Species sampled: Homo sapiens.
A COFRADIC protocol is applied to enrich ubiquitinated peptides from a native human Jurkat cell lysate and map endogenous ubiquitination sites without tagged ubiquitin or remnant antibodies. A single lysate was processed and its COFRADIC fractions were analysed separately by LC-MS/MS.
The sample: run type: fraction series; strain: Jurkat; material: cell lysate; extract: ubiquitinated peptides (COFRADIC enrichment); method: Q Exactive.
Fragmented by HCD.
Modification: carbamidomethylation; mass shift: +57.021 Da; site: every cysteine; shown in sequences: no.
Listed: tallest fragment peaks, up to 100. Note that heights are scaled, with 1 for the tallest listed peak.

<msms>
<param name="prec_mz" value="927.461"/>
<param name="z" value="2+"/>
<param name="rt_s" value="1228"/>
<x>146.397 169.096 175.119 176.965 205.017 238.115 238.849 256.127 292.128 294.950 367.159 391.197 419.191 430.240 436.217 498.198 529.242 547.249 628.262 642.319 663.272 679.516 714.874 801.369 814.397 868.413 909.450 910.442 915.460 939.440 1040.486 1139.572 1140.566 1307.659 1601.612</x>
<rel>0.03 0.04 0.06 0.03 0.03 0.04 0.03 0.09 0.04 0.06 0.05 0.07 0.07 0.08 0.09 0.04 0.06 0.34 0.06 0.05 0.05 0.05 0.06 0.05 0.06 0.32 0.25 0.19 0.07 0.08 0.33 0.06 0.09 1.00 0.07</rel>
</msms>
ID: PASYQPAVTAPEPDASPR
Assignment confidence: 90%
Modified residues: none | Chemical formula: C81H124N22O28 | Calculated monoisotopic mass: 1852.8955 Da | Matched intensity: 70% | Backbone bonds with an ion: 11 of 17 | From protein: Mesoderm induction early response protein 2 (MIER2, Q8N344) | Position in protein: 452-469 | Taxon: Homo sapiens | Stretches of unproven order: P1-A2, P6-A7, P11-E12, P13-D14, A15-P17
Annotation: y1 +R 175.119; y4 +ASP 430.240; y6 +PD 642.319; y8 +PE 868.413; y9 +A 939.440; y10 +T 1040.486; y11 +V 1139.572; y13 +PA 1307.659; b2 +PA 169.096; b3 +S 256.127; b4 +Y 419.191; b5 +Q 547.249; b8 +PAV 814.397; b9 +T 915.460; b3-H2O 238.115; b5-H2O 529.242; a4 391.197; internal YQ 292.128